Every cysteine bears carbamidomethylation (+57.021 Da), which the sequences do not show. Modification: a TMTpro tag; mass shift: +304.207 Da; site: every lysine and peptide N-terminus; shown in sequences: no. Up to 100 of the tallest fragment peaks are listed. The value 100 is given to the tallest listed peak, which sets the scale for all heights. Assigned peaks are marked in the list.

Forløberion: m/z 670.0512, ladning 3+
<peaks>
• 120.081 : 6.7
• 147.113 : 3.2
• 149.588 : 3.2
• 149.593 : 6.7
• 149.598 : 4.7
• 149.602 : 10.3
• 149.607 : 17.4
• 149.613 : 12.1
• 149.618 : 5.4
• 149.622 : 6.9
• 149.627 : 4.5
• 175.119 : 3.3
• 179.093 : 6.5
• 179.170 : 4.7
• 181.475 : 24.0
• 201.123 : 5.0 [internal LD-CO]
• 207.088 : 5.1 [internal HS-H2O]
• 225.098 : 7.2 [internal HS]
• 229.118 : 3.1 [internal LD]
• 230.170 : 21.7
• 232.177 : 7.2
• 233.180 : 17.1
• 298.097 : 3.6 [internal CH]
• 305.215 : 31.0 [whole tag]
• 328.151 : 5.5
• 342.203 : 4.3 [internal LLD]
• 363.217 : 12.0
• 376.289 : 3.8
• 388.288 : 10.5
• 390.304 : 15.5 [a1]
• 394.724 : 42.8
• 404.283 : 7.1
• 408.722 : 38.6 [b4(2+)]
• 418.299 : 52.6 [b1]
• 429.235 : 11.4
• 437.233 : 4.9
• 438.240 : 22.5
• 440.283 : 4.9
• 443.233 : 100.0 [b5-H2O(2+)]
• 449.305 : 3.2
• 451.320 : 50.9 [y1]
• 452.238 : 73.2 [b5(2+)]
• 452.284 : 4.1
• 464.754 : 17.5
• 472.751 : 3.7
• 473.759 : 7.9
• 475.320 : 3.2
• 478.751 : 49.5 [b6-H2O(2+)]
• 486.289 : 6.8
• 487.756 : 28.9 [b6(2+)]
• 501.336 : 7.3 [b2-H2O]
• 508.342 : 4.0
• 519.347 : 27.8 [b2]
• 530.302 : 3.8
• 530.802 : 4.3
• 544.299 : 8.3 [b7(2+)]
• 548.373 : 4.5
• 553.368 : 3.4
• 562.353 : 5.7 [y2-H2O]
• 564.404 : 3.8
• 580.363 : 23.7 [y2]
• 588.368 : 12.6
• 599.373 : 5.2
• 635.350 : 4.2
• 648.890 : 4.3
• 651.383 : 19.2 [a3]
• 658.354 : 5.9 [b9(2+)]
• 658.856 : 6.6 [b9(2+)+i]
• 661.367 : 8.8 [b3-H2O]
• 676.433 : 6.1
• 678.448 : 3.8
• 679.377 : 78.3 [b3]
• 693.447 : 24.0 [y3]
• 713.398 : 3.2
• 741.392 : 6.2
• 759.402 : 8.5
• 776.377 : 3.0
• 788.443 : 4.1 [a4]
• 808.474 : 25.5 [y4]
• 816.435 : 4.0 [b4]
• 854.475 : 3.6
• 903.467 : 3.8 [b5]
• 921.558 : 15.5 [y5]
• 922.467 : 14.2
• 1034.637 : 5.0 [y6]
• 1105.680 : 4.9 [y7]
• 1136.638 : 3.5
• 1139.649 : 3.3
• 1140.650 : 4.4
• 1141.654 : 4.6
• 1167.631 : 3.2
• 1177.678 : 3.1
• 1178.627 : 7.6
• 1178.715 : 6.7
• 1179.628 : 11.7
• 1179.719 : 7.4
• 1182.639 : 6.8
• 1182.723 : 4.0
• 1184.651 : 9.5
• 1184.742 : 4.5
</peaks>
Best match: ITCHSALLDLEK
Certainty: very strong
Modified residues: only the fixed ones
Elemental formula: C76[13C]14H152N18[15N]4O26S
Calculated mass: 2007.1320 Da
Intensity explained: 59%
Order not fixed by the main ion series: none

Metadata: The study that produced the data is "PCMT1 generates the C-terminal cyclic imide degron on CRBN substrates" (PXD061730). Species listed for the study: Homo sapiens and Mus musculus. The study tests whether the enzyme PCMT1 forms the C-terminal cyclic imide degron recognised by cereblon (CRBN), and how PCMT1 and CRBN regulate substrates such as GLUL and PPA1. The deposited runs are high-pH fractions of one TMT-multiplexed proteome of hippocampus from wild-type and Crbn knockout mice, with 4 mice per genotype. Experimental condition: run type: fraction series; material: hippocampus; tmt channels: wild type and Crbn knockout mice (4 each); fraction: 14. Digestion protease: trypsin. Mass spectrometer Orbitrap Eclipse, fragmentation HCD.